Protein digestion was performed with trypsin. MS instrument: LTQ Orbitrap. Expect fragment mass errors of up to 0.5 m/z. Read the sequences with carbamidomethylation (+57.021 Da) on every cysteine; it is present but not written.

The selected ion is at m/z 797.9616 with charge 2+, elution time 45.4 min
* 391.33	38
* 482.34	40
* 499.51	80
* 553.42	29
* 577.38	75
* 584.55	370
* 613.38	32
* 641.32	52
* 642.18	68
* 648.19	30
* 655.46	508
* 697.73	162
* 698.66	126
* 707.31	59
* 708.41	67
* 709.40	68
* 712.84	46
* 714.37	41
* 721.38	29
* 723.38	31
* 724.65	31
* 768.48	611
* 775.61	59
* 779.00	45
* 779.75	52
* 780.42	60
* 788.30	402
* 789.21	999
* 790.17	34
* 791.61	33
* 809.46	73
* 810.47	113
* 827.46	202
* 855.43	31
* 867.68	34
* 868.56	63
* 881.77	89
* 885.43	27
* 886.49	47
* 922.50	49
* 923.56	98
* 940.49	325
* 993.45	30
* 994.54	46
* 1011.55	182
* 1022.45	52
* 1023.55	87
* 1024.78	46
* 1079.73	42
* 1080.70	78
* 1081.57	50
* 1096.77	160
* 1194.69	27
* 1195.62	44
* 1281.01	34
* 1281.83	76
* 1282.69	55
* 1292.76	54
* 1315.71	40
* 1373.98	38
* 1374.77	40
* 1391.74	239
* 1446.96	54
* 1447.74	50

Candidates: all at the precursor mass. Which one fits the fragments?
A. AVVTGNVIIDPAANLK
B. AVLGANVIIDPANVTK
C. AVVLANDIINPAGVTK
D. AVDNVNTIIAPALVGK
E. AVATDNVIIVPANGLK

D

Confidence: near certain
Marked peaks: 584.55 -> y6 | 655.46 -> y7 | 768.48 -> y8 | 881.77 -> y9 | 1096.77 -> y11 | 613.38 -> b6 | 714.37 -> b7 | 827.46 -> b8 | 940.49 -> b9 | 1011.55 -> b10 | 1391.74 -> b14 | 1079.73 -> y11-NH3 | 482.34 -> b5-NH3 | 809.46 -> b8-H2O | 810.47 -> b8-NH3 | 922.50 -> b9-H2O | 923.56 -> b9-NH3 | 993.45 -> b10-H2O | 994.54 -> b10-NH3 | 1374.77 -> b14-NH3 | 789.21 -> prec-H2O++